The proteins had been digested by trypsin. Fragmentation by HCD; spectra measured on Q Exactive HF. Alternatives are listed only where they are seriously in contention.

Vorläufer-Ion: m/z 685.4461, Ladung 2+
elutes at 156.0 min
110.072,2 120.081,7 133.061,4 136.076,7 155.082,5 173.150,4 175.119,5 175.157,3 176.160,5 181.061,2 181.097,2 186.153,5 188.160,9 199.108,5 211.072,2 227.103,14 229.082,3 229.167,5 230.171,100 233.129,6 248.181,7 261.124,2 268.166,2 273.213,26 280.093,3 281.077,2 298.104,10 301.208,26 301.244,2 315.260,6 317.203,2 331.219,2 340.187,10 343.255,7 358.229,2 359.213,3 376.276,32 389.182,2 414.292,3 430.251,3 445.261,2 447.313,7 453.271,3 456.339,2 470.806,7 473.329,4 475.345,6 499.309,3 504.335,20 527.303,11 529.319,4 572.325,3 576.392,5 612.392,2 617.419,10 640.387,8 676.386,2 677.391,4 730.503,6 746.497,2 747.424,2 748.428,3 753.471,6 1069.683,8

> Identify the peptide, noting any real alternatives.
(tmt)-APEILLGAK(tmt)
Probability: 0.99

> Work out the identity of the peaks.
y1: 376.276
y2: 447.313
y3: 504.335
y4: 617.419
y5: 730.503
y8: 1069.683
b1: 301.208
b3: 527.303
b4: 640.387
b5: 753.471
a1: 273.213
a3: 499.309
a4: 612.392
int PEI: 340.187
int PEIL: 453.271
whole tag: 230.171

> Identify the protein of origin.
cyclin-dependent kinase (EMIHUDRAFT_433442, R1DVY1), residues 179 to 187.

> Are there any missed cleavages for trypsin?
None.